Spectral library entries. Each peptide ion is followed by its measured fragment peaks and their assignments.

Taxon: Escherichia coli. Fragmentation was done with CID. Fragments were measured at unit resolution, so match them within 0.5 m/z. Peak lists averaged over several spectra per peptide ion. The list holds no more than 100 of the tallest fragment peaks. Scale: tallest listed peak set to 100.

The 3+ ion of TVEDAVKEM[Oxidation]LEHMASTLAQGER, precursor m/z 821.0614
-----
361.30|5.4 y3
489.30|7.0 y4
498.30|5.5
560.30|26.9 y5
561.30|6.8 y5 iso1
597.20|6.0
600.90|15.5 y11^2+
601.90|6.7
615.30|5.1 b6
668.00|6.8
673.40|17.5 y6
674.50|6.3 y6 iso1
686.10|6.1
691.00|4.8
700.00|26.0 b12^2+
700.90|12.7
711.60|10.0 y19^3+
727.40|11.6
728.30|5.4
733.30|8.6
734.00|6.5
743.50|5.2 b7
748.60|14.7
751.70|4.9
754.70|28.4
755.50|8.8
756.20|4.7
765.50|17.9 b13^2+
766.40|7.6
767.50|6.0
769.10|5.9
773.20|4.7
774.40|16.5 y7
775.60|8.3 y7 iso1
784.50|4.8
785.60|7.3
786.50|9.5 y14-H2O^2+
787.90|12.3
791.70|4.8
794.10|15.8
795.00|9.0
796.30|6.4
797.40|4.9
799.50|47.2
800.10|100.0
801.10|33.0
802.10|11.4
803.10|10.6
804.00|7.4
805.70|6.0
806.90|9.8
807.90|7.0
809.40|18.0
810.10|6.9
851.20|6.9
860.00|9.9 y15^2+
861.40|39.1 y8
862.40|18.4 y8 iso1
863.50|5.5
872.50|4.8 b8
877.20|5.0
886.00|5.1
892.10|10.4
893.00|7.4
915.50|8.4
923.90|24.7 y16^2+
925.00|17.9
932.50|56.2 y9
933.50|27.5 y9 iso1
934.50|7.5
941.80|9.4
942.70|7.3
951.60|5.9 b17^2+
973.70|14.4 y17^2+
974.70|7.5
977.90|5.9
986.20|6.4
986.80|7.4
987.60|6.6
1009.30|15.6 y18^2+
1009.80|10.2
1034.80|7.1
1035.70|5.5
1051.00|5.2 b19^2+
1051.50|5.6
1063.50|26.4 y10
1064.50|12.3 y10 iso1
1065.50|5.8
1066.60|16.3 y19^2+
1067.50|10.0
1091.00|5.1
1099.30|11.5
1100.10|10.3
1122.30|12.9
1123.70|5.0
1131.30|40.7 y20^2+
1132.20|21.3
1200.40|7.9
1201.40|5.5
1261.60|6.0 b11
-----
Match confidence: confident

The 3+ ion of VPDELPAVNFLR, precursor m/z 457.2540
-----
175.00|5.2 y1
229.20|2.3
234.20|1.9
255.20|2.4
258.40|5.1
262.10|2.4
275.20|8.2 y4^2+
288.30|9.2 y2
289.30|1.0
295.30|1.1
312.30|1.6
316.40|7.7
324.80|9.9 y5^2+
326.20|15.2 b6^2+
326.90|1.7
340.30|1.8
342.30|2.3
344.30|3.5
361.90|8.0 b7^2+
382.20|1.5
397.40|3.9
400.40|11.6 y7-NH3^2+
401.50|1.1
408.90|9.1 y7^2+
411.30|16.8 b8^2+
412.30|3.3
418.30|2.8 y3-NH3
422.30|3.6
423.40|1.7
424.30|2.7
427.30|1.6
429.30|4.6
431.30|1.9
435.30|12.0 y3
468.30|1.4
493.90|1.1
526.40|1.2
528.00|2.0
532.20|8.8 y4-NH3
533.20|1.5 y4-NH3 iso1
536.20|1.2
537.10|1.5
541.90|8.6 b10^2+
542.60|1.0
545.30|1.5
549.30|83.5 y4
550.20|21.2 y4 iso1
554.20|22.9 b5
555.30|6.1 b5 iso1
559.40|1.7
560.30|2.4
561.30|1.8
573.30|1.7
579.10|1.3
585.80|1.3
598.70|4.0
615.50|2.7
631.40|7.4 y5-NH3
632.40|1.9 y5-NH3 iso1
648.40|8.9 y5
649.50|2.7 y5 iso1
651.30|1.0
659.50|2.2
670.30|2.2
702.50|2.2
719.40|4.6 y6
720.60|1.5 y6 iso1
722.40|100.0 b7
723.40|25.1 b7 iso1
729.70|1.1
816.50|1.3
821.40|14.1 b8
822.50|4.4 b8 iso1
935.40|5.3 b9
-----
Match confidence: confident

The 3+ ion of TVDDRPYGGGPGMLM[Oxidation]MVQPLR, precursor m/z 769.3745
-----
385.20|54.3 y3
386.30|7.3 y3 iso1
470.20|10.4
472.10|3.1
513.30|49.3 y4
527.30|3.5
586.90|16.3 b12^2+
603.10|7.0
606.30|3.1
612.40|29.6 y5
613.50|15.0 y5 iso1
614.40|6.8
619.50|8.6
630.60|3.9
634.60|5.4
645.00|39.7 y11^2+
645.90|7.6
646.60|3.5
648.70|12.3
652.30|19.6 b13^2+
656.40|5.6
662.50|7.5
669.40|6.0
673.40|23.1 y12^2+
691.90|8.1
694.40|3.6
696.40|4.4
700.40|6.8
701.30|10.0
702.50|7.9
703.50|5.0
707.50|9.1
708.90|11.8 b14^2+
710.60|9.2
712.70|5.2
722.50|6.5
724.10|5.0
725.00|11.1
726.30|5.6
729.60|6.7
731.30|3.6
732.60|7.2
733.90|5.9
737.40|9.2
739.00|11.2
740.00|11.1
742.50|25.4
743.60|37.5 y6
744.50|9.3 y6 iso1
779.20|9.8
802.30|9.0
809.10|7.8
834.80|7.0
839.10|23.5
847.10|9.6
849.10|17.5
852.20|5.3
853.30|4.0
856.80|5.5
861.50|11.9
880.90|10.0
884.00|8.3
886.80|9.8
888.60|19.9 b17-H2O^2+
890.50|47.6 y7
891.40|19.7 y7 iso1
897.60|68.0 b17^2+
898.90|12.0
911.80|6.8
922.60|5.3
926.70|17.0
938.80|10.3 y17^2+
944.30|12.2 b9-NH3
948.00|10.4
952.70|34.0 b18-H2O^2+
961.40|100.0 b9 or b18^2+
962.60|73.0
963.60|3.5
991.60|3.5
996.40|10.6 y18^2+
998.10|6.0
1003.60|15.2 y8
1004.70|18.8
1014.10|6.9
1018.30|15.6 b10
1019.40|13.9
1045.40|6.8
1053.40|39.7 y19^2+
1054.50|23.6
1066.90|21.2
1067.40|12.5
1068.60|6.2
1172.40|8.6 b12
-----
Match confidence: probable

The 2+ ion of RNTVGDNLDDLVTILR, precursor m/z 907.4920
-----
502.40|2.7
528.30|2.4 b5
546.40|3.3
571.40|4.2
580.20|2.9
599.10|2.9
625.50|3.8
626.20|24.5 b6-NH3
627.30|6.3 b6-NH3 iso1
643.20|100.0 b6
644.30|24.3 b6 iso1
673.20|3.5
692.40|5.5
693.40|6.3
694.40|3.2
696.30|2.8
698.30|3.2
714.40|76.1 y6
715.40|26.4 y6 iso1
716.50|3.7
757.30|3.9 b7
779.50|2.3
789.40|2.7
802.30|2.9
803.10|2.3
805.40|9.3
806.40|13.2
807.30|7.9
812.40|2.5 y7-NH3
829.40|60.9 y7
830.40|23.8 y7 iso1
831.50|3.7
842.60|3.4
846.70|3.2
862.40|2.7
863.40|4.4
864.50|2.4
870.20|3.1
875.10|2.5
876.80|9.2
877.70|4.4
880.50|2.9
885.60|16.5
886.60|8.6
888.40|13.2
890.10|38.4
891.10|9.0
898.20|25.8 prec-H2O^2+
898.90|46.3
944.30|2.6
950.40|2.5
967.50|3.7
968.30|10.5 b9-NH3
969.30|6.0 b9-NH3 iso1
985.30|52.1 b9
986.40|20.8 b9 iso1
987.40|5.4
1005.20|6.2
1006.30|14.3
1007.30|14.0
1008.40|4.3
1010.30|3.7
1011.30|2.8
1057.40|2.5
1082.10|2.7
1083.30|13.6 b10-NH3
1084.30|3.9 b10-NH3 iso1
1100.30|61.0 b10
1101.30|24.8 b10 iso1
1102.40|5.9
1119.30|7.0
1120.30|6.1
1121.50|3.7
1153.40|2.8
1154.40|8.4
1155.60|5.8
1171.50|80.7 y10
1172.50|42.7 y10 iso1
1173.60|8.0
1213.40|3.2 b11
1233.40|5.1
1234.50|2.3
1312.40|5.1
1313.50|2.8
1341.10|6.4
1342.20|3.2
1343.40|3.3
1361.40|2.9
1395.40|2.6
1417.40|2.7
1432.40|4.7
1433.40|3.1
1526.40|3.2
1543.40|2.9
1544.40|3.1
1545.50|7.1
1546.40|5.0
1639.40|5.8
1640.40|6.0
1657.50|4.3
-----
Match confidence: confident

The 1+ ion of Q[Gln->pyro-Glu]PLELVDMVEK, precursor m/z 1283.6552
-----
375.30|1.1
423.10|2.7
433.20|1.8
439.20|1.3
451.10|26.0 b4
452.10|5.2 b4 iso1
457.20|2.3
506.30|29.5 y4
507.30|5.9 y4 iso1
518.20|8.0
519.30|2.0
536.10|3.5
537.10|1.2
546.20|13.4 b5-H2O
547.20|3.2 b5-H2O iso1
564.20|78.9 b5
565.20|15.4 b5 iso1
570.20|3.0
571.20|1.0
574.30|1.3
588.30|1.1
603.30|1.3
617.20|2.5
618.30|1.1
621.30|19.2 y5
622.20|4.5 y5 iso1
623.30|1.2
635.20|9.9 a6
636.20|3.0
645.20|7.4
646.20|2.5
663.20|100.0 b6
664.20|22.5 b6 iso1
687.20|1.6
720.30|7.2 y6
721.40|2.5 y6 iso1
760.20|4.0
761.20|1.6
778.20|50.8 b7
779.20|13.2 b7 iso1
816.30|1.1
833.40|14.1 y7
834.40|4.8 y7 iso1
891.30|2.0 b8-H2O
892.40|1.2 b8-H2O iso1
909.10|17.3
910.10|5.4
944.40|1.9
962.40|4.9 y8
963.40|2.3 y8 iso1
990.40|1.7
991.30|1.1
1008.20|6.7
1009.30|3.1
1075.50|9.6 y9
1076.50|4.2 y9 iso1
1119.30|1.1
1137.30|1.2
1155.60|3.9
1247.60|1.1
1248.60|1.0
1265.50|15.2 prec-H2O
1266.60|8.0
1267.60|4.6
-----
Match confidence: confident